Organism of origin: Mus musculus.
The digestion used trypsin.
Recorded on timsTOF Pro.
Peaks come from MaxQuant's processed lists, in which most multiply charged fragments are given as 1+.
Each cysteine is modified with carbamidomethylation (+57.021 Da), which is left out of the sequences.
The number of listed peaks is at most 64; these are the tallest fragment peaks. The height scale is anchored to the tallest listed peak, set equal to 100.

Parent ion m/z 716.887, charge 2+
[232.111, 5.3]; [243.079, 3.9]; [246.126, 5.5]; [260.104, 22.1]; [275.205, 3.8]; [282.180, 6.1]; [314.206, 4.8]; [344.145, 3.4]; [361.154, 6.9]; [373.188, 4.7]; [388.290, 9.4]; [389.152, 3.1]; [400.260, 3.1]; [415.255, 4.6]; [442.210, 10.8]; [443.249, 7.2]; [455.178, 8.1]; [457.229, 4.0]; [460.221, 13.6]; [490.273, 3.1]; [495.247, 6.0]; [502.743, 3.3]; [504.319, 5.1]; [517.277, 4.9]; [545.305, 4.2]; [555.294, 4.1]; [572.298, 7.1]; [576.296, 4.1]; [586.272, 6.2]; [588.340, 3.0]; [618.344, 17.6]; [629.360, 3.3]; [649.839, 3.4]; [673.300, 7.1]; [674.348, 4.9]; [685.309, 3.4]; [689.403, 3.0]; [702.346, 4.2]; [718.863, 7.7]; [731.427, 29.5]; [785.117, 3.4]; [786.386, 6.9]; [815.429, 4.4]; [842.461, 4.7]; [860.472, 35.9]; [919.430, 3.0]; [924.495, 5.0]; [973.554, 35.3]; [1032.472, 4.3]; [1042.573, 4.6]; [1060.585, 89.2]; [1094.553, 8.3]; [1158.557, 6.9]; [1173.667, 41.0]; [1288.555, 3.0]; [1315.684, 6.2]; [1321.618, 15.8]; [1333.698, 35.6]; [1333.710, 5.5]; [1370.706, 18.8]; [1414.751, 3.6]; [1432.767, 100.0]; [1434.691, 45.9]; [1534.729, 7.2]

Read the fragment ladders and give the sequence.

Precursor m/z = 716.887, charge = 2+, neutral mass = 1431.759 Da.

y ladder from the C-terminus, baseline water + proton = 19.018:
y2 275.205: +256.187 = perhaps K + K
y3 388.290: +113.085 = L/I
y5 618.344: +230.054 = perhaps D + D
y6 731.427: +113.083 = L/I
y7 860.472: +129.045 = E
y8 973.554: +113.082 = L/I
y9 1060.585: +87.031 = S
y10 1173.667: +113.082 = L/I
y11 1333.698: +160.031 = C(+57.02)
Beyond the last y ion, up to the whole peptide (MH+): 99.07 = V

b ladder (N-terminus first), start = proton (1.007):
b2 260.104: +259.097 = tentatively C(+57.02) + V, or M + Q, order unknown
b3 373.188: +113.084 = L/I
b4 460.221: +87.033 = S
b6 702.346: +242.125 = tentatively E + L/I, or K + N, order unknown
b7 815.429: +113.083 = L/I
b? 1158.557: +343.128 = a gap that this step does not resolve
Last b ion to MH+ minus water: 256.20 = perhaps K + K

Sequence with mass gaps: VCLSLEL[gap 230.054]L[gap 256.187]. L stands for leucine or isoleucine, which have the same mass.

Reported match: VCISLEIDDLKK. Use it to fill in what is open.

- DD: calculated 230.054, observed 230.054
- KK: calculated 256.190, observed 256.187
Peptide mass: 1431.764 Da (calculated).

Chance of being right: 0.99
Annotated peaks: 1432.77 -> precursor; 1060.59 -> y9; 1173.67 -> y10; 860.47 -> y7; 1333.70 -> y11; 973.55 -> y8; 731.43 -> y6; 260.10 -> b2; 618.34 -> y5; 460.22 -> b4; 442.21 -> b4-H2O; 388.29 -> y3; 443.25 -> int(ISLE); 1158.56 -> b10; 361.15 -> int(CIS); 1315.68 -> y11-H2O; 232.11 -> a2; 674.35 -> a6; 314.21 -> int(ISL); 842.46 -> y7-H2O; 373.19 -> b3; 1042.57 -> y9-H2O; 815.43 -> b7; 702.35 -> b6; 555.29 -> b5-H2O; 457.23 -> int(IDDL); 275.21 -> y2; 344.15 -> int(IDD)